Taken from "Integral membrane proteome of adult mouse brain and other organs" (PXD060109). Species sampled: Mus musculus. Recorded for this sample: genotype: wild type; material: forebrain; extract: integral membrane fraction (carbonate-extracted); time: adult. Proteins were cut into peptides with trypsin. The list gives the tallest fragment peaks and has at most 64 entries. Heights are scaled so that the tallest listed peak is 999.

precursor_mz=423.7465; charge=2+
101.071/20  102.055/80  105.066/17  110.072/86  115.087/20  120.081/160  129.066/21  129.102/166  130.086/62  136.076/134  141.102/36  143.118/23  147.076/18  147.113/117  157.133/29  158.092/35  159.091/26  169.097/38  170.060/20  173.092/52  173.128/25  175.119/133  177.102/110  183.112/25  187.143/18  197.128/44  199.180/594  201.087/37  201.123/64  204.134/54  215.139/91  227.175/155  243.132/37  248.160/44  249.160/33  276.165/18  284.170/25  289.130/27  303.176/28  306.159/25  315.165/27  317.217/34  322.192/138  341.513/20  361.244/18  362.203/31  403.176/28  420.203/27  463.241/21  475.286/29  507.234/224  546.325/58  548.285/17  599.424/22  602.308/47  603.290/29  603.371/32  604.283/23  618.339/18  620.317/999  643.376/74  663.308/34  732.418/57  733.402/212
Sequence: IILSNMR
Estimated probability: 0.99
Modified residues: none
Molecular formula: C36H67N11O10S
Monoisotopic mass: 845.4793 Da
Cleavages seen: 6 of 6
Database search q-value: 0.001
Protein's organism: Mus musculus
Observed mass: 845.478 Da
Order not shown by the fragments: none
Interpreted peaks:
101.071/20[?]  102.055/80[?]  105.066/17[?]  110.072/86[?]  115.087/20[?]  120.081/160[?]  129.066/21[?]  129.102/166[?]  130.086/62[?]  136.076/134[?]  141.102/36[?]  143.118/23[?]  147.076/18[?]  147.113/117[?]  157.133/29[?]  158.092/35[y1-NH3]  159.091/26[?]  169.097/38[?]  170.060/20[?]  173.092/52[?]  173.128/25[internal-LS-CO]  175.119/133[y1]  177.102/110[?]  183.112/25[internal-LS-H2O]  187.143/18[?]  197.128/44[?]  199.180/594[a2]  201.087/37[?]  201.123/64[internal-LS]  204.134/54[?]  215.139/91[?]  227.175/155[b2]  243.132/37[?]  248.160/44[?]  249.160/33[?]  276.165/18[?]  284.170/25[?]  289.130/27[y2-NH3]  303.176/28[?]  306.159/25[y2]  315.165/27[internal-LSN]  317.217/34[?]  322.192/138[?]  341.513/20[?]  361.244/18[?]  362.203/31[?]  403.176/28[y3-NH3]  420.203/27[y3]  463.241/21[?]  475.286/29[?]  507.234/224[y4]  546.325/58[?]  548.285/17[?]  599.424/22[?]  602.308/47[y5-H2O]  603.290/29[y5-NH3]  603.371/32[?]  604.283/23[?]  618.339/18[?]  620.317/999[y5]  643.376/74[?]  663.308/34[?]  732.418/57[?]  733.402/212[y6]